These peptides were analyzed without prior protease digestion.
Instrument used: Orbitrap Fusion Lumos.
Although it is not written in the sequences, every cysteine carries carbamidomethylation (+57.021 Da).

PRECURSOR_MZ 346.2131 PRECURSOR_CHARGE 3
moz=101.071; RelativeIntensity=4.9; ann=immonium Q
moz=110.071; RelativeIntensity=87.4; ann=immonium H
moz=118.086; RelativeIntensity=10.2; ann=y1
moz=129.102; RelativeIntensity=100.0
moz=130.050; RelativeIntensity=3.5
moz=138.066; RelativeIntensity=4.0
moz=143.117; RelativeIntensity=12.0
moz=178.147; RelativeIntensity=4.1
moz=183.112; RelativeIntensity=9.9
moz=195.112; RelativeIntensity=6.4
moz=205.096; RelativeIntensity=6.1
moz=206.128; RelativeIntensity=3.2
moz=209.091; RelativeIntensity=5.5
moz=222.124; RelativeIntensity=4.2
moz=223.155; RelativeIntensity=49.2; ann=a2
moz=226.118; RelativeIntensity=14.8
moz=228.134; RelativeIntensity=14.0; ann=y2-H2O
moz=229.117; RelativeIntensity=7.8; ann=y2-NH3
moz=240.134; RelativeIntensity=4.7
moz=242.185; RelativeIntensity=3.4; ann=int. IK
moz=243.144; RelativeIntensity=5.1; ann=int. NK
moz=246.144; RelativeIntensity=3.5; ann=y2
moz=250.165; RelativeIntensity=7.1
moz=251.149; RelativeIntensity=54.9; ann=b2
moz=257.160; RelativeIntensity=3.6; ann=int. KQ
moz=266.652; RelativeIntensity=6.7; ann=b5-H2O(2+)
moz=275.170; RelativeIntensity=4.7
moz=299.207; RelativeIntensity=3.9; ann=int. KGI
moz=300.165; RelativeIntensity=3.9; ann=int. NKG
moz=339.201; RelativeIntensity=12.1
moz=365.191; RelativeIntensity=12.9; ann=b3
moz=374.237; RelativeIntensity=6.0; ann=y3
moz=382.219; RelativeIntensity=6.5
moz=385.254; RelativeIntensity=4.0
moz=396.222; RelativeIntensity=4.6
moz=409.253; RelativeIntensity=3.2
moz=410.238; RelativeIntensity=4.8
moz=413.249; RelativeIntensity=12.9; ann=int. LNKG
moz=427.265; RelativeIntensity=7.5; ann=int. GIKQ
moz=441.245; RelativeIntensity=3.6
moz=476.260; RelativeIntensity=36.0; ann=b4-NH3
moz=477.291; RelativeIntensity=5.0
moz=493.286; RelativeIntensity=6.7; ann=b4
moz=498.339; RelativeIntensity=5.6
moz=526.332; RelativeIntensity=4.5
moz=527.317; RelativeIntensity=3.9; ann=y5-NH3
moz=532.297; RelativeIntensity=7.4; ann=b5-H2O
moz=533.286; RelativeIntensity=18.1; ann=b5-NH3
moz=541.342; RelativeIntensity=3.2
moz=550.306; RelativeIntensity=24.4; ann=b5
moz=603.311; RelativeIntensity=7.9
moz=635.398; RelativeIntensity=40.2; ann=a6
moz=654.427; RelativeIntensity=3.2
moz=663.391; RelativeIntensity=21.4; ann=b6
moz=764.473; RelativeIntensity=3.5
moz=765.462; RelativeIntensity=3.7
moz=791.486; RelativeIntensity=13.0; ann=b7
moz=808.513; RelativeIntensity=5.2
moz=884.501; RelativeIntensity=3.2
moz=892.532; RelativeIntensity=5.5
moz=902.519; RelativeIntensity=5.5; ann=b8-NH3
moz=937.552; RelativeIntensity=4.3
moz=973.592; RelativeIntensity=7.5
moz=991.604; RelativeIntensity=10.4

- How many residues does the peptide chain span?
  It has 9 residues.

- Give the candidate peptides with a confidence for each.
  HLNKGIKQV (confidence 0.99)